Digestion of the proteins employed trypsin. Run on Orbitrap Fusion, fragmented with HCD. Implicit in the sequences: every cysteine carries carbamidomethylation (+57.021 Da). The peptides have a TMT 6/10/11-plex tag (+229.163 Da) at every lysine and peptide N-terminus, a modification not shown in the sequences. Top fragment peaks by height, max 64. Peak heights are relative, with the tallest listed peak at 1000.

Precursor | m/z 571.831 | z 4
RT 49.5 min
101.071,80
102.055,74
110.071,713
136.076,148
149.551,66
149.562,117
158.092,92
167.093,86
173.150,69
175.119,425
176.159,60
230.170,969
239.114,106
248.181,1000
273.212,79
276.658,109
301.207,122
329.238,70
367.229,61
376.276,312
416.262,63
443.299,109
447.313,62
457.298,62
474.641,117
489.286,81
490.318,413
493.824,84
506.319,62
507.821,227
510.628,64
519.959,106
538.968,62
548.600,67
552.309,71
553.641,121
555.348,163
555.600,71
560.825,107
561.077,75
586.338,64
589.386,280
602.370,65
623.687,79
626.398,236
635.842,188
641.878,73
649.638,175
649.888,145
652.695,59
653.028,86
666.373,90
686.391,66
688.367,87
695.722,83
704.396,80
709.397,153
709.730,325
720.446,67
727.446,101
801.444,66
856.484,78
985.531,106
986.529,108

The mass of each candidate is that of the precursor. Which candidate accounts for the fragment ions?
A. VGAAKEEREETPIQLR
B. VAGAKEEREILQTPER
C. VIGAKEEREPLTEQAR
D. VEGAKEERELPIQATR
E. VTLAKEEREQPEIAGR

Selected: A, VGAAKEEREETPIQLR. Totals of matched b and y ions: 16 for A, 10 for B, 3 for C, 4 for D and 5 for E.

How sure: 0.99
Annotation:
101.071	immonium Q
102.055	immonium E
158.092	y1-NH3
175.119	y1
230.170	tag ion
329.238	b1
416.262	y3
443.299	b5^2
457.298	b3
507.821	b6^2
519.959	b10^3
553.641	b11^3
623.687	b13^3
626.398	y5
635.842	y10^2
641.878	b8-NH3^2
652.695	y15^3
653.028	y15^3 13C
666.373	b14^3
727.446	y6
856.484	y7
985.531	y8
986.529	y8 13C